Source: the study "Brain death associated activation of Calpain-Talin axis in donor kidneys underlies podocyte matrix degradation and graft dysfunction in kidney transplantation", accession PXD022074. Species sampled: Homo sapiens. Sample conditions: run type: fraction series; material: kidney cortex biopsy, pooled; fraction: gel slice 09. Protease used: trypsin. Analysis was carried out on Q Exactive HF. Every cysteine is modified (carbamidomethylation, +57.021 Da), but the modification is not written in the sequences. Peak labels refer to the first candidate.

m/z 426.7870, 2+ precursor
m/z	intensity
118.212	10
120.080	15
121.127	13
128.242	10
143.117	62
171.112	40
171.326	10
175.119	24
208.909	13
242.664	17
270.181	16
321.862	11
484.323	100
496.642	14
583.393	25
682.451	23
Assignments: a2 = 143.117, b2 = 171.112, y1 = 175.119, y4 2+ = 242.664, b3 = 270.181, y4 = 484.323, y5 = 583.393, y6 = 682.451
Best hit: GLVVPVIR
Match confidence: almost certain
Modifications: none | Formula: C40H73N11O9 | Theoretical neutral mass: 851.5593 Da | Error: +0.2 ppm | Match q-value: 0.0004 | From protein: Dihydrolipoyllysine-residue succinyltransferase component of 2-oxoglutarate dehydrogenase complex, mitochondrial (DLST, P36957) | Organism: Homo sapiens | Observed mass: 851.559 Da | Order not fixed by the main ion series: G1-L2, P5-I7